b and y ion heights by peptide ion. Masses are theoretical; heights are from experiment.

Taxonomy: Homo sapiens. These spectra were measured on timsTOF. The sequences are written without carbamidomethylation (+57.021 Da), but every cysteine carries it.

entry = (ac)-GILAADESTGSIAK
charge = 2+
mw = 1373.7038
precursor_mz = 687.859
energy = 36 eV
mass/charge           relative abundance    Annotation
-----------------------------------------------------------------
326.207               97.9                  b3+
397.245               57.1                  b4+
468.282               92.9                  b5+
475.287               100.0                 y5+
663.367               80.6                  y7+
792.410               66.3                  y8+
907.437               39.8                  y9+
978.474               53.1                  y10+
1049.511              37.7                  y11+
1162.595              72.5                  y12+
END

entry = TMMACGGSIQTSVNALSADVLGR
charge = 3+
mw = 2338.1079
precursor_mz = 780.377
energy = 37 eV
mass/charge           relative abundance    Annotation
-----------------------------------------------------------------
232.140               17.5                  y2+
233.095               15.6                  b2+
345.224               29.0                  y3+
364.136               20.1                  b3+
415.740               14.4                  y8++
435.173               27.1                  b4+
444.293               70.4                  y4+
451.259               19.5                  y9++
508.280               13.9                  y10++
557.814               23.3                  y11++
559.320               32.6                  y5+
595.204               33.0                  b5+
601.330               9.3                   y12++
630.357               54.6                  y6+
652.225               15.4                  b6+
709.247               24.5                  b7+
715.884               24.3                  y14++
717.389               100.0                 y7+
772.426               19.4                  y15++
796.279               34.9                  b8+
815.942               27.7                  y16++
830.473               59.4                  y8+
844.452               27.9                  y17++
901.510               19.0                  y9+
909.363               10.2                  b9+
952.978               17.7                  y19++
988.497               11.0                  y20++
1015.553              66.8                  y10+
1037.421              17.3                  b10+
1054.017              15.4                  y21++
1114.621              17.7                  y11+
1138.469              8.5                   b11+
1201.654              6.5                   y12+
1302.701              13.9                  y13+
1324.569              5.9                   b13+
1430.760              10.8                  y14+
1509.649              18.6                  b15+
END

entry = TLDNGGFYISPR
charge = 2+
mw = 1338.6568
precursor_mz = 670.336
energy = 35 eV
mass/charge           relative abundance    Annotation
-----------------------------------------------------------------
215.139               14.7                  b2+
272.172               41.1                  y2+
330.166               14.3                  b3+
359.204               100.0                 y3+
444.209               9.6                   b4+
472.288               10.1                  y4+
501.230               11.1                  b5+
558.252               16.2                  b6+
635.351               87.7                  y5+
705.320               3.9                   b7+
782.420               16.0                  y6+
839.441               19.1                  y7+
868.384               11.1                  b8+
896.462               48.8                  y8+
981.468               8.2                   b9+
1010.505              32.3                  y9+
1125.532              96.2                  y10+
1238.616              8.5                   y11+
END

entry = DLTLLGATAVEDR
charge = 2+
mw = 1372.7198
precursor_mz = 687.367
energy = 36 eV
mass/charge           relative abundance    Annotation
-----------------------------------------------------------------
229.118               45.0                  b2+
290.146               39.6                  y2+
330.166               57.9                  b3+
419.188               12.3                  y3+
443.250               47.8                  b4+
518.257               15.1                  y4+
556.334               16.4                  b5+
589.294               34.9                  y5+
613.356               21.7                  b6+
684.393               18.9                  b7+
690.342               74.5                  y6+
761.379               28.3                  y7+
818.400               100.0                 y8+
856.477               13.5                  b9+
931.484               78.0                  y9+
1044.568              13.8                  y10+
1145.616              13.5                  y11+
END